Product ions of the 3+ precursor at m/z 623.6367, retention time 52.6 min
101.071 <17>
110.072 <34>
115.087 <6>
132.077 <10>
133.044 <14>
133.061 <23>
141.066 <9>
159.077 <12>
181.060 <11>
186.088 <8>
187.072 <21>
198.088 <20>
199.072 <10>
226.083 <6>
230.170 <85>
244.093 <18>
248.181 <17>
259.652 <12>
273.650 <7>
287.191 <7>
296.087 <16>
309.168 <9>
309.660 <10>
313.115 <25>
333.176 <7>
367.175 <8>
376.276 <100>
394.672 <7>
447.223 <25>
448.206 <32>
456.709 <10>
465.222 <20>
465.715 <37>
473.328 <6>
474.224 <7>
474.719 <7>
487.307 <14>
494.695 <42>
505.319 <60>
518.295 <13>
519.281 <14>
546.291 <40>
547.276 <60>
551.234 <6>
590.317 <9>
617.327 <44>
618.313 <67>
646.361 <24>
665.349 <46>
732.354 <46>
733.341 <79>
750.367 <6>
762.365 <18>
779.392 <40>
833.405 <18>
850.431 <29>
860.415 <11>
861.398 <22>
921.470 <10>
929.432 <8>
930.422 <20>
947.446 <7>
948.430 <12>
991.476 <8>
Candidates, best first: {"[+229.1629]-GC[+57.0215]VADQ[+0.9840]SAANC[+57.0215]EK[+229.1629]": "75%", "[+229.1629]-GC[+57.0215]VADQSAANC[+57.0215]EK[+229.1629] selected as M+1": "5%", "something else": "20%"}
A deamidated peptide is hard to tell from a heavier isotope of the unmodified one.
Taxon: Felis catus; Observed mass: 1867.888 Da
Interpreted peaks (first sequence):
mz,ion
133.044,immonium C(cam)
230.170,intact tag
287.191,b1
333.176,y3^2
376.276,y1
447.223,b2
487.307,y2-H2O
505.319,y2
518.295,a3
546.291,b3
617.327,b4
665.349,y3
732.354,b5
762.365,y4-NH3
779.392,y4
833.405,y5-NH3
850.431,y5
861.398,b6
921.470,y6
930.422,b7-H2O
948.430,b7
991.476,y7-NH3

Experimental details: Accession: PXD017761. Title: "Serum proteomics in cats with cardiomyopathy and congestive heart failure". Sampled organism(s): Felis catus. The study looks for serum protein biomarkers of feline primary cardiomyopathy with congestive heart failure. Serum from cats with cardiomyopathy and congestive heart failure, cats with asymptomatic cardiomyopathy and healthy cats was compared by TMT-based quantitative proteomics. Each run is a TMT sixplex pool of five samples plus a pooled internal standard. The sample: material: serum. Proteins were subjected to digestion with trypsin. The instrument was Q Exactive.